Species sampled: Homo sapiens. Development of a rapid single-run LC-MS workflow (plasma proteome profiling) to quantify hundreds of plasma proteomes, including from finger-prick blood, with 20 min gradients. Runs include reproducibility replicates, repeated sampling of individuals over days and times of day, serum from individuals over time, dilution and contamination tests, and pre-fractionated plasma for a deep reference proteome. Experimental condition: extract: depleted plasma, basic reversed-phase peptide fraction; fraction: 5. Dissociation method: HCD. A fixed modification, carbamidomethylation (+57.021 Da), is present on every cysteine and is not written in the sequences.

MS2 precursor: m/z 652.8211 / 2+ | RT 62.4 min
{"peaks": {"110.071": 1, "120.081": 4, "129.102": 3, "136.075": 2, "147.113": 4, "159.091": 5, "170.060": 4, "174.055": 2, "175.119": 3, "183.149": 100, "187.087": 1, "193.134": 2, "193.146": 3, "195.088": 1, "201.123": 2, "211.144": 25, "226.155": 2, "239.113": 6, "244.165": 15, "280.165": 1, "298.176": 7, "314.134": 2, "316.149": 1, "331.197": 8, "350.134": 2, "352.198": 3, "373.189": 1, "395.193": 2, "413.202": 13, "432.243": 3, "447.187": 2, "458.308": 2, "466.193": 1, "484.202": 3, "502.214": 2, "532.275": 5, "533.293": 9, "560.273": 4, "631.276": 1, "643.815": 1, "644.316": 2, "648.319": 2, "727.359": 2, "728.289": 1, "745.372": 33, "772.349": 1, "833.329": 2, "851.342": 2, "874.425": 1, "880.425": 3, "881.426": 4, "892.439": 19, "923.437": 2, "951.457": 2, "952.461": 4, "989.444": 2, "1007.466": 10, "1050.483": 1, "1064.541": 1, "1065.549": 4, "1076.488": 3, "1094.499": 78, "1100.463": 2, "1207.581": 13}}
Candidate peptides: {"PISDFPDTTSPK": "99%"}
Share of listed intensity explained: 85%; Bond coverage: 11 of 11; Organism: Homo sapiens; Observed mass: 1303.628 Da; Order taken from the database: none
Peak annotations:
120.081: imm(F)
129.102: y1-H2O
147.113: y1
183.149: a2
193.134: b2-H2O
201.123: int IS
211.144: b2
226.155: y2-H2O
244.165: y2
280.165: b3-H2O
298.176: b3
314.134: int PDT
316.149: y6-NH3^2
331.197: y3
350.134: int SDF
373.189: y7^2
395.193: b4-H2O
413.202: b4
432.243: y4
447.187: int SDFP
502.214: int PDTTS
532.275: a5
533.293: y5
560.273: b5
643.815: p-H2O^2
644.316: p-H2O^2 M+1
648.319: y6
727.359: y7-H2O
745.372: y7
772.349: b7
874.425: y8-H2O
892.439: y8
1007.466: y9
1076.488: y10-H2O
1094.499: y10
1207.581: y11